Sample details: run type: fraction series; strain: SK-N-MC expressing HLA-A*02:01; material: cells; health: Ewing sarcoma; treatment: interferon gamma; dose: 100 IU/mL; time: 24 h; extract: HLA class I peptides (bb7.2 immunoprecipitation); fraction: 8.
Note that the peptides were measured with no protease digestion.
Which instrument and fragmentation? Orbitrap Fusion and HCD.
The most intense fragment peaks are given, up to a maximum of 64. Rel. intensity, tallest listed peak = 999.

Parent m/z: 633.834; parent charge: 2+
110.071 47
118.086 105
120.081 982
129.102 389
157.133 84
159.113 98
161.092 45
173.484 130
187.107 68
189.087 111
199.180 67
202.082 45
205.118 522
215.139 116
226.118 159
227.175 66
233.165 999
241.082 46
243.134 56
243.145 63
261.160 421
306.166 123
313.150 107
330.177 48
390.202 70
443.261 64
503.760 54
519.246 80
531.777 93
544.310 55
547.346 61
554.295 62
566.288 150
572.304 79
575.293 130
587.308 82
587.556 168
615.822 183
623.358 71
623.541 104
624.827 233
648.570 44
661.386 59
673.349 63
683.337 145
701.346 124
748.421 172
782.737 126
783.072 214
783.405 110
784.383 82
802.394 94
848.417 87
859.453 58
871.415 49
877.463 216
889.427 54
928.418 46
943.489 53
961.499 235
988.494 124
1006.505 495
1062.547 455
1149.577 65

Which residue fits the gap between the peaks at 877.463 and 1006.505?
Subtraction gives 129.042, which matches the residue mass of glutamate (E) (129.043).

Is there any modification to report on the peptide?
No reportable modification.

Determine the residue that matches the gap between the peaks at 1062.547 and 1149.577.
The difference is 87.030, which corresponds to serine (S), residue mass 87.032.

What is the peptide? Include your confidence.
* FLEESNKLTSV (99%)

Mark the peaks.
118.086 (y1+ +V), 205.118 (y2+ +S), 306.166 (y3+ +T), 547.346 (y5+ +KL), 661.386 (y6+ +N), 748.421 (y7+ +S), 877.463 (y8+ +E), 1006.505 (y9+ +E), 503.760 (y9++), 261.160 (b2+ +FL), 390.202 (b3+ +E), 519.246 (b4+ +E), 848.417 (b7+ +SNK), 961.499 (b8+ +L), 1062.547 (b9+ +T), 531.777 (b9++), 1149.577 (b10+ +S), 575.293 (b10++), 187.107 (y2-H2O+), 859.453 (y8-H2O+), 988.494 (y9-H2O+), 943.489 (b8-H2O+), 566.288 (b10-H2O++), 233.165 (a2+), 624.827 (parent-H2O++), 161.092 (internal TS-CO), 189.087 (internal TS), 202.082 (internal SN), 215.139 (internal LT), 243.134 (internal LE), 243.145 (internal NK), 330.177 (internal SNK), 443.261 (internal SNKL), 120.081 (immonium F)

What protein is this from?
Girdin (CCDC88A, Q3V6T2), residues 1686 to 1696.

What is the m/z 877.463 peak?
It is y8+ at m/z 877.463: the last 8 residues (ESNKLTSV), charge 1+.